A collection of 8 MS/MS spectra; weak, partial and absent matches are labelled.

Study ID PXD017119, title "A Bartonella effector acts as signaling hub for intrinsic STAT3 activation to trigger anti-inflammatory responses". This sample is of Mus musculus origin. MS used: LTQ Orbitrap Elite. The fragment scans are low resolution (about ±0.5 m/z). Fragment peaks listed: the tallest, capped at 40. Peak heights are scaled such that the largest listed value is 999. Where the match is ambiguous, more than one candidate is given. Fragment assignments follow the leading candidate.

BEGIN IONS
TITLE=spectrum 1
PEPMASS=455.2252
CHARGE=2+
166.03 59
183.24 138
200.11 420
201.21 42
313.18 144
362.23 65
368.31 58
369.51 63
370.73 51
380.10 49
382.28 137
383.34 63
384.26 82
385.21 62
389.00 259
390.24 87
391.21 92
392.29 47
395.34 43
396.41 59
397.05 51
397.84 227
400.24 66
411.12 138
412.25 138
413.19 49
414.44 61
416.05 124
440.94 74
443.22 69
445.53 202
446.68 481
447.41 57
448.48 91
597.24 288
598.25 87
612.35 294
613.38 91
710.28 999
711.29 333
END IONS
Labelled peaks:
- 200.11: b(2)
- 313.18: b(3)
- 382.28: b(4)-H2O
- 400.24: b(4)
- 413.19: y(3)
- 446.68: prec-H2O++
- 597.24: y(5)
- 598.25: y(5) isotope
- 612.35: y(6)-H3PO4
- 613.38: y(6)-H3PO4 isotope
- 710.28: y(6)
- 711.29: y(6) isotope
Interpretation: AQLSPS(+79.97)VK
Match confidence: 85%
Not ruled out: AQLS(+79.97)PSVK (confidence 10%)
The site of the modification is ambiguous.
Calculated monoisotopic mass: 908.4368 Da; Precursor mass error: -1.1 ppm; Residues the ladder does not order: A1-Q2, S6-K8

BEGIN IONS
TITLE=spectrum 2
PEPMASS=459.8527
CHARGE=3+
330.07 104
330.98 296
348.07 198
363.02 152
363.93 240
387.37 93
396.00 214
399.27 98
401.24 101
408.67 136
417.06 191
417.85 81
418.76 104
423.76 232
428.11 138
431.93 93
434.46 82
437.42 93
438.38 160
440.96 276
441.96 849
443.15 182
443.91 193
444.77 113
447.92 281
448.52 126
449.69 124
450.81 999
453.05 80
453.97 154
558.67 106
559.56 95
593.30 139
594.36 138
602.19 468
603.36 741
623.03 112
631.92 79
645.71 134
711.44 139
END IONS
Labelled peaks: none
Interpretation: no confident match

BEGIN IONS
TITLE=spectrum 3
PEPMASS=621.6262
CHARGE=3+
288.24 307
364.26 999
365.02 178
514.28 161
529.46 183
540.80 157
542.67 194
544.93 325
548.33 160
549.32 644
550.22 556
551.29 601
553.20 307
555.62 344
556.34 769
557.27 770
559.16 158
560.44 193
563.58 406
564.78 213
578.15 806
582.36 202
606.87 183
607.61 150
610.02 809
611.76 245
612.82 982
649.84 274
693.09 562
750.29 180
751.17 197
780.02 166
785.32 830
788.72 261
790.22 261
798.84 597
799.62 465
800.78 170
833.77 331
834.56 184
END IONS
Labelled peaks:
- 288.24: y(2)
- 364.26: b(3) or y(6)++
- 514.28: y(4)
- 549.32: y(10)++
- 649.84: y(12)++
- 693.09: y(13)++
- 750.29: y(14)++
- 788.72: b(15)++
Interpretation: VPS(+79.97)DSSLGTPDGRPELR
Match confidence: 60%
Not ruled out: VPSDS(+79.97)SLGTPDGRPELR (confidence 30%); VPSDSS(+79.97)LGTPDGRPELR (confidence 10%)
The site of the modification is ambiguous.

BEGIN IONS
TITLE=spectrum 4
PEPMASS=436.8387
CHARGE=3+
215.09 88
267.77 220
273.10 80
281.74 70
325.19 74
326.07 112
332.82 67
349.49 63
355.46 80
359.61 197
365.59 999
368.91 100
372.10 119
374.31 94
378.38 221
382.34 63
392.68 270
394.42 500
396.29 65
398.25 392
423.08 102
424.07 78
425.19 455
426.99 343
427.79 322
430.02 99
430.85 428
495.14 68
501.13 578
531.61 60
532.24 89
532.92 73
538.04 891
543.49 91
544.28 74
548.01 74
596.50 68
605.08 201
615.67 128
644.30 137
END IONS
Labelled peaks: none
Interpretation: no peptide assigned

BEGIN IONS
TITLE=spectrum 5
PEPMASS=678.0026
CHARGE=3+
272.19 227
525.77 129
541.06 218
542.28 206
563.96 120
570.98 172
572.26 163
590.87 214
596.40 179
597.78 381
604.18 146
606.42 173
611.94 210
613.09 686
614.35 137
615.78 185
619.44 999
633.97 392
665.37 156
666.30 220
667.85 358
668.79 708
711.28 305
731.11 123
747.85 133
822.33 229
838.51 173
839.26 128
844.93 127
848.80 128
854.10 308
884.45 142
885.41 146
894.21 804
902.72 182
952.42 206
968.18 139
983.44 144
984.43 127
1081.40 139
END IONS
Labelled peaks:
- 541.06: b(10)++
- 572.26: b(5)
- 597.78: b(11)++
- 613.09: y(18)-H3PO4+++ or y(7)-H3PO4
- 711.28: y(7)
- 731.11: y(14)++
- 747.85: b(14)++
- 822.33: y(8)-NH3
- 838.51: y(16)++
- 884.45: b(8)
- 902.72: y(17)++
- 952.42: y(9)
- 968.18: y(18)++
Interpretation: PMQSKPQSPVIQATAGS(+79.97)PK
Match confidence: 90%
Not ruled out: PMQSKPQSPVIQAT(+79.97)AGSPK (confidence 5%)
The site of the modification is ambiguous.
Calculated monoisotopic mass: 2030.9860 Da; Precursor mass error: -0.0 ppm; Residues the ladder does not order: S4-K5, P6-S8, P9-V10, A13-T14, A15-K19

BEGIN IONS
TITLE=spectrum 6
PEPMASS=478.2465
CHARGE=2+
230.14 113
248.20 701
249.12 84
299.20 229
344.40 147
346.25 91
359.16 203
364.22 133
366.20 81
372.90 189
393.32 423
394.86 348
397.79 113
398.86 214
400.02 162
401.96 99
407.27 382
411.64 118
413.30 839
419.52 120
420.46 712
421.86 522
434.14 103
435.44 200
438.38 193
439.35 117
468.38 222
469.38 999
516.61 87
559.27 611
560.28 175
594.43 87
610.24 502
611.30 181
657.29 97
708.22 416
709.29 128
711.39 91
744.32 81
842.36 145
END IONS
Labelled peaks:
- 248.20: y(2)
- 299.20: b(3)
- 344.40: y(6)-H3PO4++
- 359.16: y(3)-H2O
- 372.90: y(7)-H3PO4++
- 393.32: y(6)++
- 421.86: y(7)++
- 469.38: prec-H2O++
- 559.27: y(5)-H3PO4
- 560.28: y(5)-H3PO4 isotope
- 610.24: b(6)-H3PO4
- 611.30: b(6)-H3PO4 isotope
- 657.29: y(5)
- 708.22: b(6)
- 709.29: b(6) isotope
- 711.39: b(7)-H3PO4
- 744.32: y(7)-H3PO4
- 842.36: y(7)
Interpretation: LGKT(+79.97)VETK
Match confidence: 98%
Not ruled out: none in contention
Calculated monoisotopic mass: 954.4787 Da; Precursor mass error: -0.3 ppm; Residues the ladder does not order: T4-E6, T7-K8

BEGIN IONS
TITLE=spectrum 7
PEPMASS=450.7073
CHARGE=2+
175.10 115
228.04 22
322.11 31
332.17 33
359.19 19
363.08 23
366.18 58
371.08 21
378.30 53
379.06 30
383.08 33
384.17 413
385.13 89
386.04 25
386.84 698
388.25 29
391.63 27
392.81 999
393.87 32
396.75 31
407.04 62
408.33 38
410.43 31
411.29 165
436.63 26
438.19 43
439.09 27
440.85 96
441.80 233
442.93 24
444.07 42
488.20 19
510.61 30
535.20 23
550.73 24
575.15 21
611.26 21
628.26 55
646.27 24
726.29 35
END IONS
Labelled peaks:
- 175.10: y(1)
- 228.04: b(2)
- 322.11: y(2)
- 384.17: b(4)-H3PO4
- 385.13: b(4)-H3PO4 isotope
- 441.80: prec-H2O++
- 488.20: y(4)-H3PO4
- 575.15: y(5)-H3PO4
- 628.26: b(6)-H3PO4
- 646.27: y(6)-H3PO4
Interpretation: RASS(+79.97)PFR
Match confidence: 85%
Not ruled out: RAS(+79.97)SPFR (confidence 10%)
The site of the modification is ambiguous.
Calculated monoisotopic mass: 899.4015 Da; Precursor mass error: -1.6 ppm; Residues the ladder does not order: R1-A2, S3-P5

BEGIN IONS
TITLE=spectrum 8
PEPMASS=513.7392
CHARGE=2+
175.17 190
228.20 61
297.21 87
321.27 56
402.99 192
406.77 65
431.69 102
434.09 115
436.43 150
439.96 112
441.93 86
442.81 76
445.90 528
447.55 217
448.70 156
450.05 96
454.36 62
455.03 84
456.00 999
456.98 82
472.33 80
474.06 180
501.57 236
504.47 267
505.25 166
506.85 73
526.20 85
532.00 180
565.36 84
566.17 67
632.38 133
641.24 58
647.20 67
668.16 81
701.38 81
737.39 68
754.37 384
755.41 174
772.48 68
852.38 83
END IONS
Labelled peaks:
- 175.17: y(1)
- 228.20: b(2)
- 297.21: b(3)-H3PO4
- 526.20: b(5)-H3PO4
- 632.38: y(5)
- 701.38: y(6)-H3PO4
- 737.39: b(6)
- 754.37: b(7)-H3PO4
- 755.41: b(7)-H3PO4 isotope
- 772.48: y(7)-H3PO4
- 852.38: b(7)
Interpretation: RAS(+79.97)TQLDR
Match confidence: 95%
Not ruled out: none in contention
Calculated monoisotopic mass: 1025.4655 Da; Precursor mass error: -1.6 ppm; Residues the ladder does not order: R1-A2, T4-L6